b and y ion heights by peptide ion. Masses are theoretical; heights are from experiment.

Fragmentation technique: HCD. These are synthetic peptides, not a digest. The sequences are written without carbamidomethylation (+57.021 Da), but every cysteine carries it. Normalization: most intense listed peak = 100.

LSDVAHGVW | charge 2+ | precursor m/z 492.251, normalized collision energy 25
201.123 = 37 (b2);
205.097 = 51 (y1);
316.150 = 12 (b3);
340.672 = 2 (b7^2);
361.187 = 2 (y3);
390.206 = 3 (b8^2);
415.219 = 1 (b4);
435.709 = 2 (y8^2);
498.246 = 12 (y4);
569.283 = 17 (y5);
623.315 = 5 (b6);
668.352 = 13 (y6);
680.336 = 12 (b7);
779.405 = 69 (b8);
783.378 = 80 (y7);
870.410 = 100 (y8)

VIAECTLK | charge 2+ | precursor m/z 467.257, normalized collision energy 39
147.113 = 55 (y1);
213.160 = 56 (b2);
260.197 = 62 (y2);
284.197 = 3 (b3);
361.245 = 55 (y3);
413.239 = 5 (b4);
521.275 = 55 (y4);
650.318 = 22 (y5);
721.355 = 100 (y6);
834.439 = 15 (y7)

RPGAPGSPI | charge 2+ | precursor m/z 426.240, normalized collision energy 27
229.155 = 94 (y2);
254.161 = 2 (b2);
312.167 = 3 (b7^2);
316.187 = 2 (y3);
360.693 = 4 (b8^2);
382.220 = 12 (b4);
470.261 = 4 (y5);
536.294 = 7 (b6);
623.326 = 100 (b7)

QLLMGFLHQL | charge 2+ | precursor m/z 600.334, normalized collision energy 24
132.102 = 2 (y1);
242.150 = 40 (b2);
260.160 = 7 (y2);
355.234 = 33 (b3);
397.219 = 20 (y3);
423.221 = 17 (y7^2);
470.757 = 1 (b8^2);
479.763 = 10 (y8^2);
486.274 = 9 (b4);
510.303 = 17 (y4);
534.787 = 10 (b9^2);
543.296 = 2 (b5);
657.372 = 14 (y5);
690.364 = 2 (b6);
714.393 = 100 (y6);
845.434 = 68 (y7);
940.507 = 5 (b8);
958.518 = 67 (y8);
1071.602 = 6 (y9)

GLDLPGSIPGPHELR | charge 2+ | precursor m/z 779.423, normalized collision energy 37
171.113 = 22 (b2);
175.119 = 6 (y1);
286.140 = 55 (b3);
288.203 = 9 (y2);
399.224 = 2 (b4);
403.219 = 9 (y7^2);
417.246 = 2 (y3);
580.315 = 3 (y11^2);
640.330 = 3 (b7);
651.357 = 4 (y5);
708.379 = 7 (y6);
805.432 = 100 (y7);
918.516 = 6 (y8);
1005.548 = 6 (y9);
1062.569 = 12 (y10);
1141.600 = 3 (b12);
1159.622 = 76 (y11);
1387.733 = 1 (y13)

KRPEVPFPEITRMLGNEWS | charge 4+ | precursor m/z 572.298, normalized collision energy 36
106.050 = 100 (y1);
256.153 = 2 (b4^2);
285.203 = 9 (b2);
292.129 = 26 (y2);
305.687 = 15 (b5^2);
354.214 = 99 (b6^2);
382.256 = 3 (b3);
427.748 = 84 (b7^2);
476.274 = 11 (b8^2);
511.299 = 18 (b4);
527.957 = 3 (b13^3);
540.795 = 18 (b9^2);
584.659 = 3 (b15^3);
597.338 = 10 (b10^2);
610.367 = 51 (b5);
622.673 = 4 (b16^3);
647.861 = 2 (b11^2);
665.688 = 4 (b17^3);
707.420 = 6 (b6);
725.912 = 7 (b12^2);
727.714 = 3 (b18^3);
791.432 = 5 (b13^2);
847.974 = 12 (b14^2);
854.488 = 55 (b7);
876.485 = 17 (b15^2);
933.506 = 37 (b16^2);
998.028 = 38 (b17^2);
1080.584 = 4 (b9)

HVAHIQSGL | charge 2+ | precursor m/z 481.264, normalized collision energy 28
132.102 = 16 (y1);
189.123 = 19 (y2);
223.119 = 6 (b4^2);
237.135 = 25 (b2);
276.155 = 23 (y3);
279.661 = 10 (b5^2);
308.172 = 9 (b3);
343.690 = 100 (b6^2);
387.206 = 49 (b7^2);
404.214 = 13 (y4);
415.717 = 43 (b8^2);
445.231 = 55 (b4);
517.298 = 3 (y5);
558.315 = 55 (b5);
654.357 = 4 (y6);
686.373 = 29 (b6);
725.394 = 18 (y7);
773.405 = 4 (b7);
824.462 = 12 (y8);
830.427 = 9 (b8)

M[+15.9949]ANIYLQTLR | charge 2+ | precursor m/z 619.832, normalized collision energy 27
175.119 = 7 (y1);
219.080 = 50 (b2);
288.203 = 5 (y2);
333.123 = 31 (b3);
389.251 = 14 (y3);
446.207 = 28 (b4);
517.309 = 24 (y4);
609.270 = 6 (b5);
630.393 = 41 (y5);
722.354 = 3 (b6);
793.457 = 100 (y6);
850.413 = 1 (b7);
906.541 = 38 (y7);
1020.584 = 50 (y8);
1091.621 = 8 (y9)

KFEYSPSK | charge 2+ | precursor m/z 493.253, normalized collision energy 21
147.113 = 11 (y1);
234.145 = 4 (y2);
276.171 = 11 (b2);
331.198 = 12 (y3);
405.213 = 5 (b3);
418.230 = 7 (y4);
568.277 = 4 (b4);
581.293 = 15 (y5);
655.309 = 6 (b5);
710.336 = 36 (y6);
752.361 = 1 (b6);
839.393 = 12 (b7);
857.404 = 100 (y7)

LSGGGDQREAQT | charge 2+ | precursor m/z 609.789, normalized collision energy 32
120.066 = 7 (y1);
201.123 = 41 (b2);
248.124 = 9 (y2);
550.260 = 10 (b11^2);
732.363 = 37 (y6);
847.390 = 13 (y7);
900.417 = 15 (b9);
904.412 = 18 (y8);
961.433 = 17 (y9);
971.454 = 25 (b10);
1018.455 = 100 (y10);
1105.487 = 77 (y11)

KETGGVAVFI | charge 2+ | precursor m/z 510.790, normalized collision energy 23
132.102 = 21 (y1);
279.170 = 63 (y2);
322.174 = 3 (b7^2);
371.708 = 10 (b8^2);
378.239 = 2 (y3);
445.243 = 6 (b9^2);
449.276 = 1 (y4);
572.304 = 6 (b6);
643.341 = 19 (b7);
742.409 = 100 (b8);
889.478 = 41 (b9)